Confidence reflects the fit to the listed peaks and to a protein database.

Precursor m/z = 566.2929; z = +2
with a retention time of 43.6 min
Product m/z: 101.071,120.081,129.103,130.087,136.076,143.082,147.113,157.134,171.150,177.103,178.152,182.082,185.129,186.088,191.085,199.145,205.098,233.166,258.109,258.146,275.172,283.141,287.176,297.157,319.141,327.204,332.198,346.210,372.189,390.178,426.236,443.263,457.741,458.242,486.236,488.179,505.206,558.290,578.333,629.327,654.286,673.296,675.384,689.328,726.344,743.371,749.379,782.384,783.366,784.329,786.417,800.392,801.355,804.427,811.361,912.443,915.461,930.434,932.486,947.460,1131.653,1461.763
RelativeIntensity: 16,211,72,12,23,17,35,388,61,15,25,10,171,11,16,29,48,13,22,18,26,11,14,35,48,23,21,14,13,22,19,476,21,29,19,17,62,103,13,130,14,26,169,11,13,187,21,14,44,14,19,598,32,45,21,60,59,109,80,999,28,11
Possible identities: {"AIFGNADPAQK": 0.99}
Molecular formula: C50H78N14O16 | Precursor mass error: -0.7 ppm | Explained intensity: 79% | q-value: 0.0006 | Taxon: Homo sapiens | Precursor neutral mass: 1130.571 Da
Ions assigned: 101.071 Imm-Q | 120.081 Imm-F | 129.103 y1-H2O | 130.087 y1-NH3 | 147.113 y1 | 157.134 a2 | 177.103 internal FG-CO | 185.129 b2 | 186.088 internal NA | 205.098 internal FG | 258.146 y2-NH3 | 275.172 y2 | 297.157 internal PAQ | 319.141 internal FGN | 332.198 b3 | 346.210 y3 | 372.189 y7 2+ | 390.178 internal FGNA | 426.236 y4-NH3 | 443.263 y4 | 486.236 b5-NH3 | 558.290 y5 | 629.327 y6 | 689.328 b7 | 726.344 y7-NH3 | 743.371 y7 | 782.384 y8-H2O | 783.366 y8-NH3 | 800.392 y8 | 930.434 y9-NH3 | 947.460 y9

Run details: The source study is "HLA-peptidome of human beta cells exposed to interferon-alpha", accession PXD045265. The sample was taken from Homo sapiens. Conditions of this sample: strain: ECN90 beta-cell line; material: pancreatic beta cells; treatment: interferon-alpha; fraction: odd HPLC fractions pool. Enzyme: none (no digestion step). Mass spectrometer used: Q Exactive HF.